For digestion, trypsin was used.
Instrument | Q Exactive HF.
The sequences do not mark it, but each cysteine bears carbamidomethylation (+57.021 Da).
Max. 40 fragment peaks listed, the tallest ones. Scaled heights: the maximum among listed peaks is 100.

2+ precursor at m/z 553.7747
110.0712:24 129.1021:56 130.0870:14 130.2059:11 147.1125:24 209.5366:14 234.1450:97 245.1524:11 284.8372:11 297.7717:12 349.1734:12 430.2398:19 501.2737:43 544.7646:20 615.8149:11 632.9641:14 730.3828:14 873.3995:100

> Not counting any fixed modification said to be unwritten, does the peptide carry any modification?
Nope.

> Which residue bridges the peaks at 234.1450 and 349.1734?
The gap comes to 115.0284. The residue that fits is aspartate (D), residue mass 115.0269.

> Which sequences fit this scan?
RSSVAQEDSK
P(correct): 0.99
Competing matches: none in contention

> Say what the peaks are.
* 147.1125 = y1
* 234.1450 = y2
* 349.1734 = y3
* 430.2398 = b4
* 501.2737 = b5
* 873.3995 = b8
* 129.1021 = y1-H2O
* 130.0870 = y1-NH3
* 544.7646 = p-H2O^2

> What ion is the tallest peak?
That's b8 at m/z 873.3995, in other words the first 8 residues (RSSVAQED), charge 1+.

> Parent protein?
Pleckstrin homology domain-containing family G member 3 (PLEKHG3, A1L390), residues 616 to 625.